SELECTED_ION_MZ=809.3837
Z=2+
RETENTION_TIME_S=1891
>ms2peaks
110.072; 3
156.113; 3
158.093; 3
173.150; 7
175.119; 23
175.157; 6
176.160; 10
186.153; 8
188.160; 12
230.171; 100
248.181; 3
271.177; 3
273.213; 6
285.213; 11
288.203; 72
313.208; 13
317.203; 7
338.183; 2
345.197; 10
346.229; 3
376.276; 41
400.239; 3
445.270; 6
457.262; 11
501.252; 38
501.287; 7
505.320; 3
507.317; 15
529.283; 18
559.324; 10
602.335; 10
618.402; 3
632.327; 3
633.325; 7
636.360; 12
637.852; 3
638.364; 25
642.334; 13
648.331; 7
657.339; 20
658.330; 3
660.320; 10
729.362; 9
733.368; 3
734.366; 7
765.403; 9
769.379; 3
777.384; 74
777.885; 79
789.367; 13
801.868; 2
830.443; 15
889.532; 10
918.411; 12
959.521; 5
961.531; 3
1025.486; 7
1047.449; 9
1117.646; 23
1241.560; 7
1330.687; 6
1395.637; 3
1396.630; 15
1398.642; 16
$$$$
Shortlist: {"[TMT6plex]-M[Oxidation]SEMEEEMK[TMT6plex]": "highly likely, 90%"}
Error: +1.7 ppm; Matched intensity: 45%; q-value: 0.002; Protein match: Protein phosphatase 1 regulatory subunit 12B (Ppp1r12b, Q8BG95); Location: 940-948; Protein's organism: Mus musculus; Measured neutral mass: 1616.753 Da
Fragment ions:
- 230.171: tag ion
- 376.276: y1
- 400.239: b2-CH4SO
- 507.317: y2
- 529.283: b3-CH4SO
- 636.360: y3
- 660.320: b4-CH4SO
- 765.403: y4
- 777.384: prec-CH4SO²⁺
- 777.885: prec-CH4SO²⁺ isotope
- 789.367: b5-CH4SO
- 918.411: b6-CH4SO
- 1025.486: y6
- 1047.449: b7-CH4SO
- 1241.560: y8

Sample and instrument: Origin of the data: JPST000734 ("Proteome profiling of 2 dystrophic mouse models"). Species: Mus musculus. Experimental condition: strain: C57BL/6 background; material: tibialis anterior muscle; health: mixed: healthy and Duchenne muscular dystrophy models; multiplexed genotypes: wild type, mdx, mdx52 (3 mice each); fraction: IEF fraction 27. Digestion: trypsin. The peptide ions were fragmented by HCD; the mass spectrometer was Q Exactive.